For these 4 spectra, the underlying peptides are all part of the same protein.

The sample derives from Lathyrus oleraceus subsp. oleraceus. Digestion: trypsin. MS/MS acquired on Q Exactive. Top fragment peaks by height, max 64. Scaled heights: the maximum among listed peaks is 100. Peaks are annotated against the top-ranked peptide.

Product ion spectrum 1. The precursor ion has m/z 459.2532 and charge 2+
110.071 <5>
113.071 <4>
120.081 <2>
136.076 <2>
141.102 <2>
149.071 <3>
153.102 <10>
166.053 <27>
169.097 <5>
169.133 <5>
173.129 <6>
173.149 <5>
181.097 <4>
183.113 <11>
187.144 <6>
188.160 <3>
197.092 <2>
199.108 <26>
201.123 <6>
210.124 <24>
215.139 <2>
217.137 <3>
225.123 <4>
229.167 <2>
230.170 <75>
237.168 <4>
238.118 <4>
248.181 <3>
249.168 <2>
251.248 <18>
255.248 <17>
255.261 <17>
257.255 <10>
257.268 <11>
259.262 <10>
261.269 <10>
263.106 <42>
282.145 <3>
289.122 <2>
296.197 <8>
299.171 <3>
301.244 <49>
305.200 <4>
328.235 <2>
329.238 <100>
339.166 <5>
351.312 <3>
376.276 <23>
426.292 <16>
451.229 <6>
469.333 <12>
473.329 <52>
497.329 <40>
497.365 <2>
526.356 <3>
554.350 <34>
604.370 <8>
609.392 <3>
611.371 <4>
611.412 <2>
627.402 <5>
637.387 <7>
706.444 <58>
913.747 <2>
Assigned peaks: y1 at 166.053; y2-CH4SO at 199.108; cleaved tag at 230.170; y2 at 263.106; a1 at 301.244; b1 at 329.238; b2 at 426.292; a3 at 469.333; b3 at 497.329; a4 at 526.356; b4 at 554.350; b5-H2O at 637.387
Rank 1: (tmt)-VPAGTPM(ox) [good, 95%]

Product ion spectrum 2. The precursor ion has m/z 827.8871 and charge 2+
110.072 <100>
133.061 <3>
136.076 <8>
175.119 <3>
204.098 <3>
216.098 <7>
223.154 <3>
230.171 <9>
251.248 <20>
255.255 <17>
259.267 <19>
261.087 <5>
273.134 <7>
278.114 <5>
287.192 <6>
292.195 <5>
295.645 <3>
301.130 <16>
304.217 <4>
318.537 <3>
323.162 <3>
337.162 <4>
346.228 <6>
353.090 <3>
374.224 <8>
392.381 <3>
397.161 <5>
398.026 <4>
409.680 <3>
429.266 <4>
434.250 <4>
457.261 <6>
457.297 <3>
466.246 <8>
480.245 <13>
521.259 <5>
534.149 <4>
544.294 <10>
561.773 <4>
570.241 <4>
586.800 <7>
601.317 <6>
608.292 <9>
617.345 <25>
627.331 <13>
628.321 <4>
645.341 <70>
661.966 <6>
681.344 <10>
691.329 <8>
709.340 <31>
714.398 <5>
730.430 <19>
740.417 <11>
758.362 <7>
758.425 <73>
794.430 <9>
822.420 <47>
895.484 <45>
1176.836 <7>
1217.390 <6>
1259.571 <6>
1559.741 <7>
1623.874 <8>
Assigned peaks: imm. H at 110.072; y1 at 133.061; imm. Y at 136.076; y2 at 204.098; cleaved tag at 230.171; b1 at 287.192; a2 at 346.228; b2 at 374.224; b3-CH4SO at 457.261; b7 2+ at 480.245; b3 at 521.259; b4-CH4SO at 544.294; b8 2+ at 561.773; b4 at 608.292; b5-CH4SO at 645.341; a5 at 681.344; b5-H2O at 691.329; b5 at 709.340; b6-CH4SO at 758.425; a6 at 794.430; b6 at 822.420; b7-CH4SO at 895.484
Rank 1: (tmt)-GSM(ox)STIHYNTNAN [firm, 99%]

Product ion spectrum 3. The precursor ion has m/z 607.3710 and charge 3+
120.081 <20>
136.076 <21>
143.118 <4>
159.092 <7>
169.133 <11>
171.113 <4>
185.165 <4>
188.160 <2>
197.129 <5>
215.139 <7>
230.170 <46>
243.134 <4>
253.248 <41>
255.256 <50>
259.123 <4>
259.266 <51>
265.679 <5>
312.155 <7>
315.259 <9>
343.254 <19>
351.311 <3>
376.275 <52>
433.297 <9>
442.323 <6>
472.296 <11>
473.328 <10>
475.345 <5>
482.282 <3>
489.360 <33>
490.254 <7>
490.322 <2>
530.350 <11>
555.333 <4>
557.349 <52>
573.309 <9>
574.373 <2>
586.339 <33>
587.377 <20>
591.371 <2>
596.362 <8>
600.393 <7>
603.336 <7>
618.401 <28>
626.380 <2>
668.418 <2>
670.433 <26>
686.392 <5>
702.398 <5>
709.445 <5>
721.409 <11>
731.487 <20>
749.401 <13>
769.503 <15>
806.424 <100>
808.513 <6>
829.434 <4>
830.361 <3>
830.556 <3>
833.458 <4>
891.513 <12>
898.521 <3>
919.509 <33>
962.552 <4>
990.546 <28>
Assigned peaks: imm. Y at 136.076; GL-CO internal at 143.118; GL internal at 171.113; LE-CO internal at 215.139; cleaved tag at 230.170; LE internal at 243.134; a1 at 315.259; b1 at 343.254; y1 at 376.275; b2 at 472.296; y2 at 489.360; b3 at 586.339; y3-H2O at 600.393; y3 at 618.401; a4 at 721.409; y4 at 731.487; b4 at 749.401; b5 at 806.424; y5 at 830.556; a6 at 891.513; b6 at 919.509; a7 at 962.552; b7 at 990.546
Rank 1: (tmt)-IENYGLAVLEIK(tmt) [firm, 99%]

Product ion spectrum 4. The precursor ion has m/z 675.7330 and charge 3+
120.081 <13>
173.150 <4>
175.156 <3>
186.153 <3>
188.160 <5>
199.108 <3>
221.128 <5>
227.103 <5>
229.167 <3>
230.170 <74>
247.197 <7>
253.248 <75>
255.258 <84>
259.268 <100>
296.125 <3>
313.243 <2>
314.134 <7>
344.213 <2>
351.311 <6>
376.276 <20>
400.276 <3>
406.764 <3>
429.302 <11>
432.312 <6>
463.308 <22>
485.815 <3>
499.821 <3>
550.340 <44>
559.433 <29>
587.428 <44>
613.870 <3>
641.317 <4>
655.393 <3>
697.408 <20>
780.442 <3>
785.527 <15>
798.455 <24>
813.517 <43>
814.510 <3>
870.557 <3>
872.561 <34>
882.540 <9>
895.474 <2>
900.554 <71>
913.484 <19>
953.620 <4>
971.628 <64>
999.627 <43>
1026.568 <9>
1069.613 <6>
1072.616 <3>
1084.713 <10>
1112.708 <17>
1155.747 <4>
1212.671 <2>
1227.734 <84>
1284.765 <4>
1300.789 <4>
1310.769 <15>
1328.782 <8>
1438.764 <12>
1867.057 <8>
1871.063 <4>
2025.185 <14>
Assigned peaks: imm. F at 120.081; PE-CO internal at 199.108; PE internal at 227.103; cleaved tag at 230.170; PES-H2O internal at 296.125; PES internal at 314.134; y1 at 376.276; y2 at 463.308; y3 at 550.340; a1 at 559.433; b1 at 587.428; PESVLN(deam) internal at 641.317; y4 at 697.408; y5-H2O at 780.442; a3 at 785.527; y5 at 798.455; b3 at 813.517; a4 at 872.561; b4-H2O at 882.540; y6-H2O at 895.474; b4 at 900.554; y6 at 913.484; a5 at 971.628; b5 at 999.627; y7 at 1026.568; a6 at 1084.713; b6 at 1112.708; y9 at 1212.671; b7 at 1227.734; a8 at 1300.789; b8-H2O at 1310.769; b8 at 1328.782; y11 at 1438.764; p at 2025.185
Rank 1: (tmt)-K(tmt)PESVLN(deam)TFSSK(tmt) [firm, 99%]

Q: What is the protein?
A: p54 protein (p54, O49927, Pisum sativum).

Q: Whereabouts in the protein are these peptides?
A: IENYGLAVLEIK (125-136), VPAGTPM (182-188), KPESVLNTFSSK (227-238), GSMSTIHYNTNAN (334-346).

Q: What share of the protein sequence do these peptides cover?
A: Coverage: 44 of 483 residues, 9%.